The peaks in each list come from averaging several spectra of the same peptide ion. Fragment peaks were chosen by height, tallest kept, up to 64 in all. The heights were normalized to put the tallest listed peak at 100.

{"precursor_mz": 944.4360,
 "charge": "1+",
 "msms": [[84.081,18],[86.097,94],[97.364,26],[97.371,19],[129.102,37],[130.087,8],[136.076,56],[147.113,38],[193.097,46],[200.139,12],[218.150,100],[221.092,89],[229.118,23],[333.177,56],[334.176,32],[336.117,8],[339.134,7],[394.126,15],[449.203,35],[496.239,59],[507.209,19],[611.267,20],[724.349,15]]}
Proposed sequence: GYLDYDAK
How sure: very strong
Next best: none
PTMs: none; Calculated mass: 943.4287 Da; Matched intensity: 92%; Cleavages seen: 6 of 7; Protein match: Peptide chain release factor RF2 (prfB, P07012); Species: Escherichia coli
What each peak is:
  147.113 y1
  218.150 y2
  333.177 y3
  496.239 y4
  611.267 y5
  724.349 y6
  221.092 b2
  334.176 b3
  449.203 b4
  129.102 y1-H2O
  200.139 y2-H2O
  193.097 a2
  229.118 int LD
  394.126 int DYD
  507.209 int LDYD
  84.081 Imm-K-NH3
  86.097 Imm-L/I
  136.076 Imm-Y

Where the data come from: Origin (species): Escherichia coli. Method used for fragmentation: HCD.